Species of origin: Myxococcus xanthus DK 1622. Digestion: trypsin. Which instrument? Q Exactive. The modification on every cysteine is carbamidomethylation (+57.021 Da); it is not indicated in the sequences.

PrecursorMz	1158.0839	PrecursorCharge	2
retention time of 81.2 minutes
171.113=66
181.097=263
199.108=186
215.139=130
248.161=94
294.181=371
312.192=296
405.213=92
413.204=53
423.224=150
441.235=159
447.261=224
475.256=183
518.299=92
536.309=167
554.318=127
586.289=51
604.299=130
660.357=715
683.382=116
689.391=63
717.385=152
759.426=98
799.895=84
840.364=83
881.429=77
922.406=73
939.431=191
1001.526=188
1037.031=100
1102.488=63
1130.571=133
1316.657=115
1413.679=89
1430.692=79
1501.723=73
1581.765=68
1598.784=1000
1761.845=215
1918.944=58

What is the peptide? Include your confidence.
- EIPTLYPANWEGGQVPSDITK | high, 99%

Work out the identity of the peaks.
248.161: y_2, 660.357: y_6, 759.426: y_7, 1001.526: y_10, 1130.571: y_11, 1316.657: y_12, 1430.692: y_13, 1501.723: y_14, 1598.784: y_15, 799.895: y_15^2+, 1761.845: y_16, 881.429: y_16^2+, 441.235: b_4, 554.318: b_5, 717.385: b_6, 1413.679: y_13-NH3, 1581.765: y_15-NH3, 423.224: b_4-H2O, 536.309: b_5-H2O, 215.139: a_2, 312.192: a_3, 689.391: a_6, 171.113: int PT-CO, 181.097: int PT-H2O, 199.108: int PT, 413.204: int PSDI, 475.256: int PTLY